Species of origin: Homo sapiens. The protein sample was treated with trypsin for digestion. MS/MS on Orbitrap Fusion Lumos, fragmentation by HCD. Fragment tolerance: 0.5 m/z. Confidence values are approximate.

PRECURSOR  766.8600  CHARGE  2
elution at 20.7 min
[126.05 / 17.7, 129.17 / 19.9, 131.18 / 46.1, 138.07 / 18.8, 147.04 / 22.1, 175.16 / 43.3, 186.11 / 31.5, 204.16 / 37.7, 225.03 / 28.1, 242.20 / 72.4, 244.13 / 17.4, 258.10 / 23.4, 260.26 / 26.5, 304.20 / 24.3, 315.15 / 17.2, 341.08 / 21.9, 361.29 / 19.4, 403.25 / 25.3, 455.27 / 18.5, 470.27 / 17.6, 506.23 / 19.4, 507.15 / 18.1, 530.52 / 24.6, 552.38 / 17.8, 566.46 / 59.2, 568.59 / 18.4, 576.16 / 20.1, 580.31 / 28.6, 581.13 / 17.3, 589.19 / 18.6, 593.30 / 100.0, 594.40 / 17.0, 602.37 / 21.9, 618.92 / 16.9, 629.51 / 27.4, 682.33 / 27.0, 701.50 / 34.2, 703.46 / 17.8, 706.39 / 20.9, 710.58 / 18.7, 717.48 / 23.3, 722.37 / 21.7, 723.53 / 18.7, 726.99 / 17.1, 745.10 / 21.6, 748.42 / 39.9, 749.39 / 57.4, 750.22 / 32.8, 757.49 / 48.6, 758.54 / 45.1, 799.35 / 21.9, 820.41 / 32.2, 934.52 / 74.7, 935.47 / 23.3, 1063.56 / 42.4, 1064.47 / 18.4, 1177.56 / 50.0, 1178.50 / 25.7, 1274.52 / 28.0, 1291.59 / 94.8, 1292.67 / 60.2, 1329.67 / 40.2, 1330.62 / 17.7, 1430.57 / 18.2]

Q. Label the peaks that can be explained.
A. y1 175.16, b2 242.20, y2 304.20, y3 403.25, b4 470.27, y4 506.23, y10-H2O²⁺ 580.31, y5 593.30, y5 M+1 594.40, y6 706.39, y12²⁺ 710.58, y7 820.41, y8 934.52, y8 M+1 935.47, y9 1063.56, y9 M+1 1064.47, y10 1177.56, y10 M+1 1178.50, y11 1291.59, y11 M+1 1292.67

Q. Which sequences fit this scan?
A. LQNNENNISCVER
Conf.: almost certain
Other candidates: -

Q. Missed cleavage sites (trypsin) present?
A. Count: 0.

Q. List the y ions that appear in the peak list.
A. y1, y2, y3, y4, y5, y6, y7, y8, y9, y10, y11 and y12.

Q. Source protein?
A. Complement factor H-related protein 1 (CFHR1, Q03591), residues 120 to 132 (shared; other genes: 1).